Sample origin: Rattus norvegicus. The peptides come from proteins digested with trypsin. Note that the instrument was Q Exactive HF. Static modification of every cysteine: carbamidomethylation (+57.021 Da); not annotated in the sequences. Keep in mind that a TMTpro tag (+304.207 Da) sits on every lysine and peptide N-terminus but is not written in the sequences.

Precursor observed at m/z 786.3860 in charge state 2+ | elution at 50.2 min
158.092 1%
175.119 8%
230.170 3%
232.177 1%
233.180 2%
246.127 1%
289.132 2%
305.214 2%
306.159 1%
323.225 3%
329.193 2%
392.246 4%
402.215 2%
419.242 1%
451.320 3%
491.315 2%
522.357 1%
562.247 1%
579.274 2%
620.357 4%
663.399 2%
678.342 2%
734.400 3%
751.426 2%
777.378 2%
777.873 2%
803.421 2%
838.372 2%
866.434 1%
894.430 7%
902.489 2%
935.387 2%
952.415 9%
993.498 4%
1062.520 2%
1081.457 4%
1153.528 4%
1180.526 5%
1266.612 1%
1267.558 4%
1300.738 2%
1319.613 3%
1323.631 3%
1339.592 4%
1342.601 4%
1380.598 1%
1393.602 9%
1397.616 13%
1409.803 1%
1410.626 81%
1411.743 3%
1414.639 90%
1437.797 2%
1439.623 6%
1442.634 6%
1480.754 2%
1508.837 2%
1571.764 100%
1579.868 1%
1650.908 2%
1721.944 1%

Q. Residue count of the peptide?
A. It contains 10 residues.

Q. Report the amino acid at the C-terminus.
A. Arginine (R)

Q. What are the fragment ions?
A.
y1-NH3	158.09
y1	175.12
y2-NH3	289.13
cleaved tag	305.21
y2	306.16
b1	392.25
y3-NH3	402.22
y3	419.24
b2	491.32
y4-NH3	562.25
y4	579.27
b3	620.36
y5	678.34
b4	734.40
precursor-H2O(2+)	777.38
precursor-NH3(2+)	777.87
y6	838.37
a5	866.43
b5	894.43
y7-NH3	935.39
y7	952.42
b6	993.50
y8	1081.46
b7	1153.53
y9	1180.53
b8	1266.61
precursor	1571.76

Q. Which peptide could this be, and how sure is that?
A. SVENCVCIMR [99%]

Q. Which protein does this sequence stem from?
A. Splicing regulator ARVCF (Arvcf, B4F7F3), residues 568 to 577 (shared; other genes: 1).

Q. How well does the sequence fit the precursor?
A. The calculated m/z is 786.3868, so the error is -1.0 ppm.

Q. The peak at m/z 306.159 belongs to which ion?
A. Assignment for m/z 306.159: y2, i.e. the last 2 residues (MR), charge 1+.

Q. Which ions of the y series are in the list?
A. y1, y2, y3, y4, y5, y6, y7, y8 and y9.